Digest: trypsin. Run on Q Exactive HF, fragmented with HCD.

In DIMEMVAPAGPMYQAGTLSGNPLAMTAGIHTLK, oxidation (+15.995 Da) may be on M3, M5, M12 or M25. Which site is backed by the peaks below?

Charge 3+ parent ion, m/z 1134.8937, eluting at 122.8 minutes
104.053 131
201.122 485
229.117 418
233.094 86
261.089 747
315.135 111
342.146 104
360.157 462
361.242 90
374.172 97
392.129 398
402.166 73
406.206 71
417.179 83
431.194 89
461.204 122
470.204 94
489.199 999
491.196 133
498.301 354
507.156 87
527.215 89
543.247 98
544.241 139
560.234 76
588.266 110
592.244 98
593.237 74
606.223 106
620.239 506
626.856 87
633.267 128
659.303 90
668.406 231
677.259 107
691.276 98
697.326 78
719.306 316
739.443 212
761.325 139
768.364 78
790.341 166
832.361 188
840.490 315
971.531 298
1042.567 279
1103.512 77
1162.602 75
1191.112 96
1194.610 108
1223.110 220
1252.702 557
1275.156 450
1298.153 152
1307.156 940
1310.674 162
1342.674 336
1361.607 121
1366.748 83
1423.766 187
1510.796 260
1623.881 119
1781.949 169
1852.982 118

The site turns out to be M12: DIMEMVAPAGPM[+15.9949]YQAGTLSGNPLAMTAGIHTLK. The assignment to M12 agrees with b5+ at 620.239, y26++ at 1307.156 and y27++ at 1342.674, while the assignment to M5 does not. b4+ at 489.199, b5+ at 620.239 and y26++ at 1307.156 can be matched with the modification on M12, but not with it on M3. y9+ at 971.531, y10+ at 1042.567 and y12+ at 1252.702 will fit M12 but will not fit M25.

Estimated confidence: confident
Assignments: y3+ = 361.242; y4+ = 498.301; y6+ = 668.406; y7+ = 739.443; y8+ = 840.490; y9+ = 971.531; y10+ = 1042.567; y12+ = 1252.702; y12++ = 626.856; y13+ = 1366.748; y14+ = 1423.766; y15+ = 1510.796; y16+ = 1623.881; y18+ = 1781.949; y19+ = 1852.982; y23++ = 1194.610; y24++ = 1223.110; y26++ = 1307.156; y27++ = 1342.674; b2+ = 229.117; b3+ = 360.157; b4+ = 489.199; b5+ = 620.239; b6+ = 719.306; b7+ = 790.341; y23-CH4SO++ = 1162.602; y24-CH4SO++ = 1191.112; y26-CH4SO++ = 1275.156; y26-H2O++ = 1298.153; y27-CH4SO++ = 1310.674; b3-H2O+ = 342.146; a2+ = 201.122; a4+ = 461.204; a5+ = 592.244; internal-MT = 233.094; internal-ME = 261.089; internal-IME = 374.172; internal-MEM = 392.129; internal-EMVA = 431.194; internal-PAGPM[+15.9949] = 470.204; internal-MEMV = 491.196; internal-PAGPM[+15.9949]Y = 633.267; immonium M = 104.053